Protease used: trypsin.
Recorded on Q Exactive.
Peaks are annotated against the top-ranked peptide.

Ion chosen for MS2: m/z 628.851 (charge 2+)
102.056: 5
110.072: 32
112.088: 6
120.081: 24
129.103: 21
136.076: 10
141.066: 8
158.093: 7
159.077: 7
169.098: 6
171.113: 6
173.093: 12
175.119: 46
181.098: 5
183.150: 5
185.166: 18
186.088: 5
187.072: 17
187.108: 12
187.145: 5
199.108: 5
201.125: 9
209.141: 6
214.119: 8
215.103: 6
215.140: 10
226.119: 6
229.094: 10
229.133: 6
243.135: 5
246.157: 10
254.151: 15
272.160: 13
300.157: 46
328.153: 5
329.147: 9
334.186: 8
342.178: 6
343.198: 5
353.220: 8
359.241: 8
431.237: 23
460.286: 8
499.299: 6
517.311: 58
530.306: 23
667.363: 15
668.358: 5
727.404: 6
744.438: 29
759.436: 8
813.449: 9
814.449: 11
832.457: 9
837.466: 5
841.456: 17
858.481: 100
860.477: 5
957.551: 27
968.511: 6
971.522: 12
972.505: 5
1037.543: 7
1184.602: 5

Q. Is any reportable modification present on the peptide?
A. None.

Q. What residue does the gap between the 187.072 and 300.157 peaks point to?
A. The spacing comes out at 113.085. That corresponds to leucine or isoleucine (L/I), residue mass 113.084.

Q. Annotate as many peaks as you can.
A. 175.119 y1+, 246.157 y2+, 359.241 y3+, 460.286 y4+, 517.311 y5+, 744.438 y7+, 858.481 y8+, 957.551 y9+, 187.072 b2+, 300.157 b3+, 158.093 y1-NH3+, 229.133 y2-NH3+, 499.299 y5-H2O+, 841.456 y8-NH3+, 159.077 a2+, 272.160 a3+, 171.113 int(LG), 187.145 int(TI-CO), 214.119 int(VN), 215.140 int(TI), 229.094 int(NN), 342.178 int(NNL), 343.198 int(GTIA), 112.088 imm R-NH3

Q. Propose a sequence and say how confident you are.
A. ADLVNNLGTIAR
Match confidence: high
Alternative assignments: none in contention

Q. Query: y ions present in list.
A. y1, y2, y3, y4, y5, y7, y8 and y9.

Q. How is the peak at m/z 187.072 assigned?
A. Ion b2+ is the peak at m/z 187.072: the first 2 residues (AD), charge 1+.

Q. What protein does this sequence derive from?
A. Heat shock protein 80 (hsp80, Q1K7L5), residues 88 to 99.

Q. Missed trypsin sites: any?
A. No missed cleavages.